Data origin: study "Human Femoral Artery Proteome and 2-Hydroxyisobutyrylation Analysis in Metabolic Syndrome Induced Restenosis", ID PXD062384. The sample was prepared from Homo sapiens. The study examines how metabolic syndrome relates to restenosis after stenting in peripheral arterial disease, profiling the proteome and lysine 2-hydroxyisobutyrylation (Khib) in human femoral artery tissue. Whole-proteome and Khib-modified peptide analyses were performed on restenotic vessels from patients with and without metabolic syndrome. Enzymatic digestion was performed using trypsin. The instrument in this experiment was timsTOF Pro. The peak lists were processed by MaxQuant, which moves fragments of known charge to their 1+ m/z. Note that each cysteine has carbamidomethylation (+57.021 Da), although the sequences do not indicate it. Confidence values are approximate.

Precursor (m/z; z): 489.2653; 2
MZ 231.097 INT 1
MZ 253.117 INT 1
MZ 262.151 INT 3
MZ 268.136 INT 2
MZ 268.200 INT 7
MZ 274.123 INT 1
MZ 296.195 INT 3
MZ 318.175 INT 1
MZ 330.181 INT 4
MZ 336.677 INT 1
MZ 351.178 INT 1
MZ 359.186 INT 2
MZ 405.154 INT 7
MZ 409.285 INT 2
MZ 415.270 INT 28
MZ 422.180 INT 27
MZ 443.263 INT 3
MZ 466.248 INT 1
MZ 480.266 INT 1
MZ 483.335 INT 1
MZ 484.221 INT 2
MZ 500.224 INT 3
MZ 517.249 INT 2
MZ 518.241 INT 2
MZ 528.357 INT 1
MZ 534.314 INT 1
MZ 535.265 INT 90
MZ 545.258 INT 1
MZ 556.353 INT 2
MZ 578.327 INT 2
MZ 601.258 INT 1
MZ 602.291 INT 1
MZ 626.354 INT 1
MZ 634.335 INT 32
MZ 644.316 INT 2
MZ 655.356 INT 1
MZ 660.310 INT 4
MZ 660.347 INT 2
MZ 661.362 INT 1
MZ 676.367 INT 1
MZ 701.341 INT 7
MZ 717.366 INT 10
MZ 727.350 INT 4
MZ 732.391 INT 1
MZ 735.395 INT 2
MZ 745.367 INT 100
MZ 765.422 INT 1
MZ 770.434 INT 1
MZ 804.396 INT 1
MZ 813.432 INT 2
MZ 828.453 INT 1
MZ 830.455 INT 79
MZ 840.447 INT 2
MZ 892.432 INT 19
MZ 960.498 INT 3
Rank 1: FLT(-h2o)VLCSR
Chance of being right: 90%
Share of listed intensity explained: 61%
Backbone bonds with an ion: 6 of 7
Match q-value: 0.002
Organism: Homo sapiens
Stretches of unproven order: S7-R8
Annotated peaks: 262.151 = y2, 268.136 = y4^2+, 274.123 = LC internal, 296.195 = LT(-h2o)V internal, 359.186 = y6^2+, 405.154 = y3-NH3, 415.270 = a4, 422.180 = y3, 443.263 = b4, 480.266 = precursor-H2O^2+, 517.249 = y4-H2O, 518.241 = y4-NH3, 528.357 = a5, 535.265 = y4, 556.353 = b5, 634.335 = y5, 717.366 = y6, 813.432 = y7-NH3, 830.455 = y7